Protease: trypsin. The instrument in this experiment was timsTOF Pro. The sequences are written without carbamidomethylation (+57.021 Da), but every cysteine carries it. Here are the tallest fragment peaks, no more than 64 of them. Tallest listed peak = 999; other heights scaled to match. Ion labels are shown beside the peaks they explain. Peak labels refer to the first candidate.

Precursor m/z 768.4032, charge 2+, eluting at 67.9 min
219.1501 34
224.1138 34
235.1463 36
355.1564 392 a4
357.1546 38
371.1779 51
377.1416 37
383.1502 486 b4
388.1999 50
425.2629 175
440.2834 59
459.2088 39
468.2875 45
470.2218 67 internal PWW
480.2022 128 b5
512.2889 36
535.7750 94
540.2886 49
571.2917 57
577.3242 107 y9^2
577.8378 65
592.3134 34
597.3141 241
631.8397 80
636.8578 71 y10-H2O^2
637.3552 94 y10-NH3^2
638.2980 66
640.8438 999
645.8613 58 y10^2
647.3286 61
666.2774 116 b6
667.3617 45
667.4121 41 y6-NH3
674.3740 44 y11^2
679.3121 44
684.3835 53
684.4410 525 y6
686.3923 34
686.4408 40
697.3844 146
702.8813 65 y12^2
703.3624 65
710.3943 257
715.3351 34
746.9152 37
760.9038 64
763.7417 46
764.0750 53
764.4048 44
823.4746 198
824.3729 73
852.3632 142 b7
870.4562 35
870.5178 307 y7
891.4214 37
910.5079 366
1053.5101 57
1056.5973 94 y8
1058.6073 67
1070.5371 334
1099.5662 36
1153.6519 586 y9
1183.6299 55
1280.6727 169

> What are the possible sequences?
1) MGGHPWWPSLIVR - 99%

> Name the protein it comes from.
PWWP domain-containing protein (EDS130_LOCUS5897, A0A813U1H0, Adineta ricciae), residues 140 to 152; the same sequence is also encoded elsewhere (other genes: 1).